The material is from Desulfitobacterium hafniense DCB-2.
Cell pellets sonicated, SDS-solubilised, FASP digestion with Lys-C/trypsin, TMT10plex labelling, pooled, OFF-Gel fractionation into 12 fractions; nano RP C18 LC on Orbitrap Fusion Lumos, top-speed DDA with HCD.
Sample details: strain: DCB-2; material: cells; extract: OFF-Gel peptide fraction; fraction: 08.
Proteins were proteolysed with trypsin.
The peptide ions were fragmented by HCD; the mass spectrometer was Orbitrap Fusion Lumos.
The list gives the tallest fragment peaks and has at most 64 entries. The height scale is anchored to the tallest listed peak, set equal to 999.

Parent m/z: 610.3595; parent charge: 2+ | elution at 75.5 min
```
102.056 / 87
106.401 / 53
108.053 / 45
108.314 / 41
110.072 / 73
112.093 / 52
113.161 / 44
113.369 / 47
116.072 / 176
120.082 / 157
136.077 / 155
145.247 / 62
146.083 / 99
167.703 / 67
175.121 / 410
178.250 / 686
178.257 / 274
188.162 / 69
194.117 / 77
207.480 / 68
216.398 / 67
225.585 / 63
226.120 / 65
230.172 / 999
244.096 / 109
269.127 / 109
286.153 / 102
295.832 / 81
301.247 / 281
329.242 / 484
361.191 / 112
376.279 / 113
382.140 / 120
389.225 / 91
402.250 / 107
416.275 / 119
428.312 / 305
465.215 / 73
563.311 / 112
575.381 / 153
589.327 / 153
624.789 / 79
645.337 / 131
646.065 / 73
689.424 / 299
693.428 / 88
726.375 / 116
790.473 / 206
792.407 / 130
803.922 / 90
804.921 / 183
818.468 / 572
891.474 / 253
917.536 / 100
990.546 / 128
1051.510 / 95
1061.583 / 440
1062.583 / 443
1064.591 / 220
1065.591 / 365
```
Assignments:
* 230.172 = tag ion
* 818.468 = b5
* 329.242 = b1
* 175.121 = y1
* 428.312 = b2
* 689.424 = b4
* 301.247 = a1
* 891.474 = y7
* 790.473 = a5
* 120.082 = immonium F
* 575.381 = b3
* 645.337 = y5
* 792.407 = y6
* 361.191 = internal VFN
* 402.250 = y3
* 286.153 = y2-NH3
* 917.536 = b6
* 102.056 = immonium E
Top hit: (+229.16)-VVFNEVQR (prob. 99%)
Calculated mass: 1218.6924 Da
Mass error: +9.9 ppm
Bonds covered: 7 of 7
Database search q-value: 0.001
Protein's organism: Desulfitobacterium hafniense
Order not fixed by the main ion series: none